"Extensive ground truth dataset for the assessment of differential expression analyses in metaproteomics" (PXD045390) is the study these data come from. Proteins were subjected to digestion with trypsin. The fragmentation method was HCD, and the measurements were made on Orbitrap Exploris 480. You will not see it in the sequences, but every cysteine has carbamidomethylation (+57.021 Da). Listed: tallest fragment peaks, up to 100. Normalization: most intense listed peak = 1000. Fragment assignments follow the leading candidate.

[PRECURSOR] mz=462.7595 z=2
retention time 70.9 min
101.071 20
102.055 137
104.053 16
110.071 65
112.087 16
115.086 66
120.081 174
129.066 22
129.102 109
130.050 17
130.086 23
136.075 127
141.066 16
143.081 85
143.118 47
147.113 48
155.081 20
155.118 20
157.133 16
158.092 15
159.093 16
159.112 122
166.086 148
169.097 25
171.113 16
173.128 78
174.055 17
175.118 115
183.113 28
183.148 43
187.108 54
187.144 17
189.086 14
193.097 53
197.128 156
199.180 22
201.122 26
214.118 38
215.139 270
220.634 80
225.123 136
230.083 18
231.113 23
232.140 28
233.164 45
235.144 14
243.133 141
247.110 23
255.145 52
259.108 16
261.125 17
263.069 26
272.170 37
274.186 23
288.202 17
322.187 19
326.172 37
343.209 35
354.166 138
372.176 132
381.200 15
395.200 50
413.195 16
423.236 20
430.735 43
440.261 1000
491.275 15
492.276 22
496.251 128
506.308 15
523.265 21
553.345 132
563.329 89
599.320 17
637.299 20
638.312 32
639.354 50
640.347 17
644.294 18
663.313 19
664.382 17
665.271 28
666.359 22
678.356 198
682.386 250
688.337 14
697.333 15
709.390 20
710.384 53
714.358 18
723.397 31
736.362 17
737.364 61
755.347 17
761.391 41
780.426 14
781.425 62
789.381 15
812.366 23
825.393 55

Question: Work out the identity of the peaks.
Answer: 175.118 [y1 +R], 272.170 [y2 +P], 343.209 [y3 +A], 440.261 [y4 +P], 220.634 [y4++], 553.345 [y5 +I], 682.386 [y6 +E], 243.133 [b2 +EL], 372.176 [b3 +E], 158.092 [y1-NH3], 255.145 [y2-NH3], 423.236 [y4-NH3], 664.382 [y6-H2O], 225.123 [b2-H2O], 354.166 [b3-H2O], 102.055 [a1], 215.139 [a2], 169.097 [int PA], 112.087 [Imm-R-NH3]

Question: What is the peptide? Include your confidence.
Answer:
1) ELEIPAPR 99%